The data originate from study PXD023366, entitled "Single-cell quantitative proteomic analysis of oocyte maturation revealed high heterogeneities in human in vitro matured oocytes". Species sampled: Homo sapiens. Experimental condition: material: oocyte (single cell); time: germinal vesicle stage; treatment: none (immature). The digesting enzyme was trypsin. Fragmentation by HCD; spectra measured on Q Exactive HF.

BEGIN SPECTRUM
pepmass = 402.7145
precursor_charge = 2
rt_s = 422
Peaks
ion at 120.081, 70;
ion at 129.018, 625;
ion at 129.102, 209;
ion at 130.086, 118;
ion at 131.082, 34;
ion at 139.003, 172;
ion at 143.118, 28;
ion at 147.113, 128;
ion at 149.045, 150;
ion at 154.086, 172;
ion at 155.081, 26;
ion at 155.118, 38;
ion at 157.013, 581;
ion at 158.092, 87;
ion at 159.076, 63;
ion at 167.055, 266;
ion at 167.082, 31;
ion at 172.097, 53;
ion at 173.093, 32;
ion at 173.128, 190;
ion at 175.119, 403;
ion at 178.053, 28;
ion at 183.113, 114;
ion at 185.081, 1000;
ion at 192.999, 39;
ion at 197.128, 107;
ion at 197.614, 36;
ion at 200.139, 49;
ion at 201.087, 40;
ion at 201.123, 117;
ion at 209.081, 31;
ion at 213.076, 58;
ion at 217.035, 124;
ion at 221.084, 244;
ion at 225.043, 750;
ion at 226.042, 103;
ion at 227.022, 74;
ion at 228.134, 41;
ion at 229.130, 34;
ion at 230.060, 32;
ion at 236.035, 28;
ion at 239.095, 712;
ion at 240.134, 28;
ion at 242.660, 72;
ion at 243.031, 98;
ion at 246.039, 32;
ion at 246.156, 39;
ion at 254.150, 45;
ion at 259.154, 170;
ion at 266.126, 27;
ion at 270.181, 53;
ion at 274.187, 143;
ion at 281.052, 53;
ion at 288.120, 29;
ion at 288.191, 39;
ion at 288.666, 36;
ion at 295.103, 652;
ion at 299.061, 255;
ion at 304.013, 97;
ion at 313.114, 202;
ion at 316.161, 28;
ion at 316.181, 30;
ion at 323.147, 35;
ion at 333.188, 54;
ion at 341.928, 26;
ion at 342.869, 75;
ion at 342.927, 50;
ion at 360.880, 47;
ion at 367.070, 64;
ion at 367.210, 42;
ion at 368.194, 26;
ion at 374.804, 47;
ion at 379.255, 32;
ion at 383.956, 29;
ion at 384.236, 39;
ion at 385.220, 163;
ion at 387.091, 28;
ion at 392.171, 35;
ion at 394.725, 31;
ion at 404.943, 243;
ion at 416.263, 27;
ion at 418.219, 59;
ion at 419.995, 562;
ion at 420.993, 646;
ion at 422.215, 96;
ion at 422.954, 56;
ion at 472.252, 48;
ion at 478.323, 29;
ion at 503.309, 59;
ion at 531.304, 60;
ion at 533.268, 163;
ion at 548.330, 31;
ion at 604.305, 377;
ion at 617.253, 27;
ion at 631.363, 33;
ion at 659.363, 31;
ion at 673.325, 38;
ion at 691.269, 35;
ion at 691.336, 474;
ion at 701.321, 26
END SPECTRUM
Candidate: LSAEASAR [almost certain]
Mods: none | Formula: C32H57N11O13 | Calculated monoisotopic mass: 803.4137 Da | Matched intensity: 16% | Backbone bonds with an ion: 6 of 7
Peak assignments: 158.092 [y1-NH3]; 173.128 [a2]; 175.119 [y1]; 183.113 [b2-H2O]; 201.123 [b2]; 229.130 [y2-NH3]; 246.156 [y2]; 254.150 [b3-H2O]; 316.161 [y3-NH3]; 333.188 [y3]; 533.268 [y5]; 604.305 [y6]; 673.325 [y7-H2O]; 691.336 [y7]